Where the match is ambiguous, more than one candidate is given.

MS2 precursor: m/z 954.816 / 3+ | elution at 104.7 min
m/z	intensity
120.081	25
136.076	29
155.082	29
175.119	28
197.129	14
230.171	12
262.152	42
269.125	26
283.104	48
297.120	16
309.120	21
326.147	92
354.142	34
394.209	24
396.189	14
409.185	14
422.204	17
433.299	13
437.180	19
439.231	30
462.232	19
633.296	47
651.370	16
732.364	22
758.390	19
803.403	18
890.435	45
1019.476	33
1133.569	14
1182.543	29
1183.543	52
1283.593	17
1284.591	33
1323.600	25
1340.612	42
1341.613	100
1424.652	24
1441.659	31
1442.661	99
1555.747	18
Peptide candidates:
* [TMT6plex]-NAEDVLFDMFASEETGLISMGK[TMT6plex] - 0.60
Measured neutral mass: 2861.426 Da
Explained peaks:
- imm F, 120.08
- tag ion, 230.17
- y2, 433.30
- y4, 651.37
- b5, 758.39
- b8, 1133.57

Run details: The sample is from Drosophila melanogaster. Sample details: extract: iPOND streptavidin pull-down of EdU-labelled nascent chromatin; multiplexed conditions: EdU pulse and thymidine chase replicates. Proteins were proteolysed with trypsin. The data were collected using HCD fragmentation.